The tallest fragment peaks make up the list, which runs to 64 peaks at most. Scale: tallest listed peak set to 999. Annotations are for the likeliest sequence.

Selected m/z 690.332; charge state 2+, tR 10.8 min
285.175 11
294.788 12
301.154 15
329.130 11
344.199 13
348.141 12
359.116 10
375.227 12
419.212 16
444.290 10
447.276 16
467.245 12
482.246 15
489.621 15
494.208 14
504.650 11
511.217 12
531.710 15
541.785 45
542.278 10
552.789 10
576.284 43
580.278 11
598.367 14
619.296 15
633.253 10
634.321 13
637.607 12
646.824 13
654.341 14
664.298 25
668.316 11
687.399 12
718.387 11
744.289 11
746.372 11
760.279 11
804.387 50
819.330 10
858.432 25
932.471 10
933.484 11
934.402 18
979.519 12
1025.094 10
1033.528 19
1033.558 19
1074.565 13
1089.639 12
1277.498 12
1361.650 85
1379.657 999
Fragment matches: 804.387 is y7+, 932.471 is y8+ +K, 1033.528 is y9+ +T, 552.789 is y10++ +A, 646.824 is y12++ +GM, 576.284 is b6+, 934.402 is b9+ +NED, 329.130 is b4-H2O+, 494.208 is b10-H2O++, 1379.657 is prec+
Possible peptides:
1) SGMATKNEDAVTR - strong, 90%
Molecular formula: C54H94N18O22S | Bond coverage: 6 of 12 | Protein match: DNA gyrase subunit A (gyrA, A0A0H3C8L4) | Observed mass: 1378.649 Da | Order not shown by the fragments: G2-M3, N7-D9, A10-R13

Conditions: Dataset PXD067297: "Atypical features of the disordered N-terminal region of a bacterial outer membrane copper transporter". The sample was obtained from Caulobacter vibrioides NA1000. Sample conditions: strain: NA1000; medium: PYE. Cleaved with trypsin. Data were collected on timsTOF Pro.